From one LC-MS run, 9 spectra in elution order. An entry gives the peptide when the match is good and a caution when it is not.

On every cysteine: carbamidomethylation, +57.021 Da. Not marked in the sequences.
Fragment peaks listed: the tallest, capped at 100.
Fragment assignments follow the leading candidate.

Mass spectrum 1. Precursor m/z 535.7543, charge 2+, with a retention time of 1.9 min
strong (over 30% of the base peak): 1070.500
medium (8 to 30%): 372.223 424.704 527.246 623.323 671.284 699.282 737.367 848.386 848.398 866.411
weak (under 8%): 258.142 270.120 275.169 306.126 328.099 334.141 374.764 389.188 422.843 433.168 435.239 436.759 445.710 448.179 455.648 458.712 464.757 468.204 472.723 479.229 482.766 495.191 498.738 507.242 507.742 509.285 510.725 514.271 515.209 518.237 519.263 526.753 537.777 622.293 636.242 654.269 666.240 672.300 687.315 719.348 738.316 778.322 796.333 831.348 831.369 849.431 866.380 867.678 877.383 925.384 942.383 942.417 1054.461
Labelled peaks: nothing assigned
Putative peptide: unknown

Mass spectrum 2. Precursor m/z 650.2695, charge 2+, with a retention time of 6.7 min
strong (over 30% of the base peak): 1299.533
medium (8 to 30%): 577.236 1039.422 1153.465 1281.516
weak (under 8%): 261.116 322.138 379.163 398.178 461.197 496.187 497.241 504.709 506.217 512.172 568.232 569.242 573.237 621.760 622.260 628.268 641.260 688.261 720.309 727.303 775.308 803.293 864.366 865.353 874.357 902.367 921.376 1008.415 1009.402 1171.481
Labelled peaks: nothing assigned
Putative peptide: no peptide assigned

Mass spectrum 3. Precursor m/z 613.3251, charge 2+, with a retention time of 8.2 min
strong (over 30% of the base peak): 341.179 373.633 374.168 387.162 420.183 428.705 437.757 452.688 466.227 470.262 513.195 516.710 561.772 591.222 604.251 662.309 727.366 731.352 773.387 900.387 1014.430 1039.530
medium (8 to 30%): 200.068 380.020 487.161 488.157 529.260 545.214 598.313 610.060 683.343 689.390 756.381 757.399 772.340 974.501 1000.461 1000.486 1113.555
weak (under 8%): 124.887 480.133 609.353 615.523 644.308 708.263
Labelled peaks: nothing assigned
Putative peptide: no confident match

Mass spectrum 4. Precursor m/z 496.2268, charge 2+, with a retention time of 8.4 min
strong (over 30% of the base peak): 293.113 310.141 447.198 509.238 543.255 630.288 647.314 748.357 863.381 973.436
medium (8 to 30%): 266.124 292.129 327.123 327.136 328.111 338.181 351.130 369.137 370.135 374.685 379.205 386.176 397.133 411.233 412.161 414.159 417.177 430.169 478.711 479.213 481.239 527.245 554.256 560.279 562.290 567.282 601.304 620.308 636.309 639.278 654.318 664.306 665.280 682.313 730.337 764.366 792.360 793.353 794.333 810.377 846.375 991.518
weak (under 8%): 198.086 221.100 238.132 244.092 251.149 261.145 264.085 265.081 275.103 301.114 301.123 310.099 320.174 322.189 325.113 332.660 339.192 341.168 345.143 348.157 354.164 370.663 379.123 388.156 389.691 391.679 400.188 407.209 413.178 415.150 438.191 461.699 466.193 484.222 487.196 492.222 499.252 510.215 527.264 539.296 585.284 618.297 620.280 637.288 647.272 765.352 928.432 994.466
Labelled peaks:
y6	647.314
y7	748.357
y5-NH3	543.255
y6-NH3	630.288
y5	560.279
y7-H2O	730.337
b3-H2O	327.136
y7²⁺	374.685
b4-H2O	414.159
b3-NH3	328.111
b3	345.143
b4-NH3	415.150
b2	244.092
Putative peptide: NETSNSSPR [very weak, 30%]

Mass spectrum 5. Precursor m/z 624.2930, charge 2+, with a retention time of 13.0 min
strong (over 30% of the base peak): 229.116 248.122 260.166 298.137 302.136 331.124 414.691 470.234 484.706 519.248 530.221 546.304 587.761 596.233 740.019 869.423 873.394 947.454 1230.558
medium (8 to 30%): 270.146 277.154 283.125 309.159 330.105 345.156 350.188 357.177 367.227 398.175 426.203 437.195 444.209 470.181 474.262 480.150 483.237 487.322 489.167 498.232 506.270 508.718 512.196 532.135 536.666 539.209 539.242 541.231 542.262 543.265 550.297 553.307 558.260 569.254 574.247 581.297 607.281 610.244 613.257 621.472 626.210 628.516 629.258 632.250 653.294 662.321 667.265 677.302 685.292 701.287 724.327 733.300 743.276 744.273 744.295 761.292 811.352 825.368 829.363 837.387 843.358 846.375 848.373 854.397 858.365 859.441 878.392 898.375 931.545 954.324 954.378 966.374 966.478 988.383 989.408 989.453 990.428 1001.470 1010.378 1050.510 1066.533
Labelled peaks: nothing assigned
Putative peptide: no confident match

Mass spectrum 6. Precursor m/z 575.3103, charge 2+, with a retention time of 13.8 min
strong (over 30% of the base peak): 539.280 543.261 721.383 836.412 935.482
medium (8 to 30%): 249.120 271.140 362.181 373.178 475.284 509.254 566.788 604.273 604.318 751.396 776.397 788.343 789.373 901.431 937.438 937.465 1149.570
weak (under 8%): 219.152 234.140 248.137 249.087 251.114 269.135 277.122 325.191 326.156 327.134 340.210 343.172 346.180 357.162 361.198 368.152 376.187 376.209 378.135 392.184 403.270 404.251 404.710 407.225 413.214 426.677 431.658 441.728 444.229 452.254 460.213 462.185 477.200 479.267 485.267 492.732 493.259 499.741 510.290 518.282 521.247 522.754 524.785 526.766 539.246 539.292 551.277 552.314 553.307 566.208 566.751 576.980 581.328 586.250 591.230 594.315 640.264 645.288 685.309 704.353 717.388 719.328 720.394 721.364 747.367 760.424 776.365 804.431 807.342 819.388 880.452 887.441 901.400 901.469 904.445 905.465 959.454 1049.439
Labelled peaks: nothing assigned
Putative peptide: no reliable match

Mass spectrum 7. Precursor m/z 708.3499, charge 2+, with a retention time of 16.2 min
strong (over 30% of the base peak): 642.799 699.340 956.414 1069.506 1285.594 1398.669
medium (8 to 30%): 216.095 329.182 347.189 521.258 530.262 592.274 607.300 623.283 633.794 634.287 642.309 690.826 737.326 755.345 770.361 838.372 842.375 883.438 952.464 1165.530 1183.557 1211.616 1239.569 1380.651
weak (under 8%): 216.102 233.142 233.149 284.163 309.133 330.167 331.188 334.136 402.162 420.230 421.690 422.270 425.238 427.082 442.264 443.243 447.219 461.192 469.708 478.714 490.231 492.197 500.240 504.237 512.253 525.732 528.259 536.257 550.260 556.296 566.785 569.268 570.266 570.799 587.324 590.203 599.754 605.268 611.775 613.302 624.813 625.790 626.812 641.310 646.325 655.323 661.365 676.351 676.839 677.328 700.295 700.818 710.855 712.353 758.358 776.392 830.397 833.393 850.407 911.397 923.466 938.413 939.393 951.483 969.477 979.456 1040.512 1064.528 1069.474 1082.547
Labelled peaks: nothing assigned
Putative peptide: none found

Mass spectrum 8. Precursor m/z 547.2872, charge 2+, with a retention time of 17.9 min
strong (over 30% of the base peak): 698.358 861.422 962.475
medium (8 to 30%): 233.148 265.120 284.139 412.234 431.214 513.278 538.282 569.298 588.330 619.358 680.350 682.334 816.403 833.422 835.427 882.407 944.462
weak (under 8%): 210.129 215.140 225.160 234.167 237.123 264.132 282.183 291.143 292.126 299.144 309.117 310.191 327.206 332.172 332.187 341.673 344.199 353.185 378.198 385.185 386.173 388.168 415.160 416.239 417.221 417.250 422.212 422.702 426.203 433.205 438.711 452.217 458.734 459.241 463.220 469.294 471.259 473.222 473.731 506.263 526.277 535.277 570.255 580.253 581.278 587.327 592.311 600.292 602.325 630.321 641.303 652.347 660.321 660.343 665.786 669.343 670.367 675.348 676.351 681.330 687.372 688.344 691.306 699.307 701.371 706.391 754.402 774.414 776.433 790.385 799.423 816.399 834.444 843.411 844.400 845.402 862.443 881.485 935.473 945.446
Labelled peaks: nothing assigned
Putative peptide: unknown

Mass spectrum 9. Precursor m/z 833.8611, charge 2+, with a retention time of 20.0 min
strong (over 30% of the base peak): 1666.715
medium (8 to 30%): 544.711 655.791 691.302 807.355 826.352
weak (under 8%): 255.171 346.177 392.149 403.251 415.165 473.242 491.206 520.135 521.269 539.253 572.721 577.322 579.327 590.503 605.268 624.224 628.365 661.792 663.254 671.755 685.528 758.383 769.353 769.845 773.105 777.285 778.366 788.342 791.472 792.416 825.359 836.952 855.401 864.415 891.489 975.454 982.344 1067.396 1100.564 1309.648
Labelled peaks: nothing assigned
Putative peptide: not identified

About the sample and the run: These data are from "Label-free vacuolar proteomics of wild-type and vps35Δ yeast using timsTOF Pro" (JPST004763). The sample material stems from Saccharomyces cerevisiae. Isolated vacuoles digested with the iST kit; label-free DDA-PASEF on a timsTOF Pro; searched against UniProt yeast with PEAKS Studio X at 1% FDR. Sample conditions: strain: BY4741; material: isolated vacuoles; genotype: wild type; time: stationary phase. Cleavage enzyme: trypsin. The mass spectrometer used for acquisition was timsTOF Pro.